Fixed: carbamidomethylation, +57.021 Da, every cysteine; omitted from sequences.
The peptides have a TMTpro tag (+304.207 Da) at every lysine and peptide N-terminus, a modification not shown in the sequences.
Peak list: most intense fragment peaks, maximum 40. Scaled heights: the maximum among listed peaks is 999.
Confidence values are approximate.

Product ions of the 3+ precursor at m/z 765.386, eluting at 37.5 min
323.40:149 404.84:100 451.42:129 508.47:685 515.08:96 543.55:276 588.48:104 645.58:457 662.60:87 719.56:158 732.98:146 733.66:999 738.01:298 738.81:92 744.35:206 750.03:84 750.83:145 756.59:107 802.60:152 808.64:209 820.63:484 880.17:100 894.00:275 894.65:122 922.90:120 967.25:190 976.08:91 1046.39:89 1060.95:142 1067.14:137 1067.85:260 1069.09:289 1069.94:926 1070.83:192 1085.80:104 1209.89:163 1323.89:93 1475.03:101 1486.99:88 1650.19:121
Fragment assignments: 451.42 = y1 +K; 508.47 = y2 +G; 645.58 = y3 +H; 323.40 = y3^2+; 808.64 = y4 +Y; 404.84 = y4^2+; 515.08 = y6^2+ +GY; 1085.80 = y7 +G; 543.55 = y7^2+; 1475.03 = y10 +PYE; 738.01 = y10^2+; 967.25 = y14^2+; 588.48 = b3 +GPE; 719.56 = b4 +M; 820.63 = b5 +T; 1209.89 = b8 +PYE; 1323.89 = b10 +GG; 662.60 = b10^2+; 1486.99 = b11 +Y; 894.00 = b13^2+ +YH; 922.90 = b14^2+ +G; 802.60 = b5-H2O
Peptide call: GPEMTPYEGGYYHGK
Match confidence: high
Modifications: only the fixed ones
Elemental formula: C92[13C]14H154N20[15N]4O30S
Calculated mass: 2293.1334 Da
Intensity explained: 52%
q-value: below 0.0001
Protein match: Ubiquitin-conjugating enzyme E2 J2 (UBE2J2, Q8N2K1)
Location: 50-64
Organism: Homo sapiens
Measured neutral mass: 2293.136 Da
Order taken from the database: P2-E3, P6-E8

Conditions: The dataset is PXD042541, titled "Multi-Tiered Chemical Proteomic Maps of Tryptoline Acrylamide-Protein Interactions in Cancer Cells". The sample was sourced from Homo sapiens. The sample: strain: Ramos; material: cells. The protease here was trypsin. Peptide fragmentation: CID. Fragment masses are of low resolution, good to about 0.5 m/z.